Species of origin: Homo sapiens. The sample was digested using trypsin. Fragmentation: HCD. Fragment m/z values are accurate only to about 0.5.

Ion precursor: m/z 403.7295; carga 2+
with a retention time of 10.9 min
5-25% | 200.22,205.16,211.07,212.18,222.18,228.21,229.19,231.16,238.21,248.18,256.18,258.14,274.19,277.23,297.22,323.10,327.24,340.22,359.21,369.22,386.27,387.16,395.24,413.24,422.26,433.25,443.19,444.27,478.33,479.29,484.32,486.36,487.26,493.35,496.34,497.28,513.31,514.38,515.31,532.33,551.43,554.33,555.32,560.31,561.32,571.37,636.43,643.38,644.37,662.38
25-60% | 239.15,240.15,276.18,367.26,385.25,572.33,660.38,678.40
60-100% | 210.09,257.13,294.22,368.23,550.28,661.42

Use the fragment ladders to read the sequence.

The neutral mass calculated from the precursor m/z 403.7295 and charge 2+ is 805.444 Da.

y-ion ladder, read starting at the C-terminus, from H2O plus a proton (19.018):
y2 294.22: +275.20 = a gap that may be C(+57.02) + D, or F + K/Q, or K/Q + M(+15.99) (this step gives no order)
y3 422.26: +128.04 = K/Q
y4 493.35: +71.09 = A
y5 550.28: +56.93 = G
y6 678.40: +128.12 = K/Q
From the final y ion to the full peptide (MH+): 128.05 = K/Q

Start at 1.007 (a proton) and follow the b series from the N-terminus:
b2 257.13: +256.12 = tentatively K/Q + K/Q
b? 385.25: +128.12 = a gap that may be K/Q, or A + G (this step gives no order)
b? 513.31: +128.06 = K/Q
b? 660.38: +147.07 = F
Last b ion to whole peptide (MH+, less water): 128.06 = K/Q

Answer: the peptide is KQGAQFK, with calculated mass 805.445 Da. The masses do not tell K from Q, so that choice is not read from the ladders.

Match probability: 0.99
Marked peaks: a2 229.19; b2-H2O 239.15; b2-NH3 240.15; b2 257.13; y2 294.22; b3-NH3 297.22; b4-H2O 367.26; b4-NH3 368.23; b4-NH3 M+1 369.22; b4 385.25; y3 422.26; y4 493.35; b5 513.31; y5 550.28; y5 M+1 551.43; b6-NH3 643.38; b6 660.38; y6 678.40